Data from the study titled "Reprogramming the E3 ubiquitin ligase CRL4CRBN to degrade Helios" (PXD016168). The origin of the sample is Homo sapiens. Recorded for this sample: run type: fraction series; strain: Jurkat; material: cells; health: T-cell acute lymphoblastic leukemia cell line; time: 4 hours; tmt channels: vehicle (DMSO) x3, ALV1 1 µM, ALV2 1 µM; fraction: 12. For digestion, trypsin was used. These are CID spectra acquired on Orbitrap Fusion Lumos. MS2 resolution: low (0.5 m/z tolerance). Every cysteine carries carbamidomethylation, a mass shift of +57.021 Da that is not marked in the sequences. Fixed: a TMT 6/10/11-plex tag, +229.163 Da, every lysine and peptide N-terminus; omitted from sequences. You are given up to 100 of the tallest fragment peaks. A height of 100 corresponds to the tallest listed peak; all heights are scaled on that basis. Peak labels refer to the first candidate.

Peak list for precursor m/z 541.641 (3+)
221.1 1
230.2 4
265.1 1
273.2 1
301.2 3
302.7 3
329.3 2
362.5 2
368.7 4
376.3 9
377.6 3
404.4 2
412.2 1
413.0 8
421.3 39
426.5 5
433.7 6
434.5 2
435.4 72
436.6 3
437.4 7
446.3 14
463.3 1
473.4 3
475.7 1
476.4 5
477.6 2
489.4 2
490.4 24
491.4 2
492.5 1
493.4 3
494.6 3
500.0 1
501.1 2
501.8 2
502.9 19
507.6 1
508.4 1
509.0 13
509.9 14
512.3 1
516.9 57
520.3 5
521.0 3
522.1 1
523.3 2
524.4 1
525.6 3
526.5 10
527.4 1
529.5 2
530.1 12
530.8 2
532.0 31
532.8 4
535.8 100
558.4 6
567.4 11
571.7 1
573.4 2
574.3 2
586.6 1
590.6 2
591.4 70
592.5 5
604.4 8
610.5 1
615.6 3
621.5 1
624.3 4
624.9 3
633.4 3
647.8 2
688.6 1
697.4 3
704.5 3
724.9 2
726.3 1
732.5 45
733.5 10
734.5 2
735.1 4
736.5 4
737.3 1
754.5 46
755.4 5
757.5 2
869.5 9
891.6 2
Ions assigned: {"y1": 376.3, "y2": 490.4, "y3": 591.4, "y4": 754.5, "y5": 891.6, "y5^2": 446.3, "b1": 329.3, "b2": 476.4, "b3": 604.4, "b4": 732.5, "b5": 869.5, "b5^2": 435.4, "b6^2": 516.9, "b7^2": 567.4, "y2-NH3": 473.4, "y4-H2O": 736.5, "a1": 301.2, "precursor-H2O^3": 535.8, "y2 M+1": 491.4, "y3 M+1": 592.5, "b4 M+1": 733.5, "y4-H2O M+1": 737.3, "y4 M+1": 755.4}
Likeliest peptide: VFQQHYTNK, 99%
Share of listed intensity explained: 64%
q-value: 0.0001
Taxon: Homo sapiens
Stretches of unproven order: none